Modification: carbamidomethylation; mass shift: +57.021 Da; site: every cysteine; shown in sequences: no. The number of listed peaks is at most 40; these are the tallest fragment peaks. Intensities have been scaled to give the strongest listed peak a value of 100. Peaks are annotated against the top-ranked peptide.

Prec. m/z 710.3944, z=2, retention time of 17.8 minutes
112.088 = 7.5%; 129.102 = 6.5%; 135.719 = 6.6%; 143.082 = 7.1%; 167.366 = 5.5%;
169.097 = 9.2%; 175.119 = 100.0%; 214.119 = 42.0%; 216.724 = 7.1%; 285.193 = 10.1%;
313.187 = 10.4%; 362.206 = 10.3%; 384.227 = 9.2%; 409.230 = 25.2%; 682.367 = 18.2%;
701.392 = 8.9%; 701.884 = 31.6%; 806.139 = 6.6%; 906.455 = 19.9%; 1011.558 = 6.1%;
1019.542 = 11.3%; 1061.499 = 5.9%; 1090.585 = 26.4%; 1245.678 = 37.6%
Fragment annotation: 112.088 Imm-R-NH3 | 143.082 b_2+ | 175.119 y_1+ | 214.119 b_3+ | 285.193 a_4+ | 313.187 b_4+ | 384.227 b_5+ | 409.230 y_3+ | 701.392 prec-H2O++ | 701.884 prec-NH3++ | 906.455 y_8-NH3+ | 1011.558 b_11+ | 1019.542 y_9-NH3+ | 1245.678 b_13+
Sequences that fit:
* AAAVALAETGRPHR (90%)
Formula: C60H102N22O18
Monoisotopic mass: 1418.7742 Da
Precursor error: +0.0 ppm
Share of listed intensity explained: 76%
Cleavages seen: 6 of 13
From protein: Polysaccharide biosynthesis protein with aminopeptidase-like domain (FRAAL6242, Q0RCG0)
Protein positions: 308-321
Precursor neutral mass: 1418.774 Da

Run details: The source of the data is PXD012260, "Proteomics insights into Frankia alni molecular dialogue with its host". Organism of origin: Frankia alni ACN14a. Experimental condition: strain: ACN14a. Proteins were cut into peptides with trypsin. MS instrument: Q Exactive.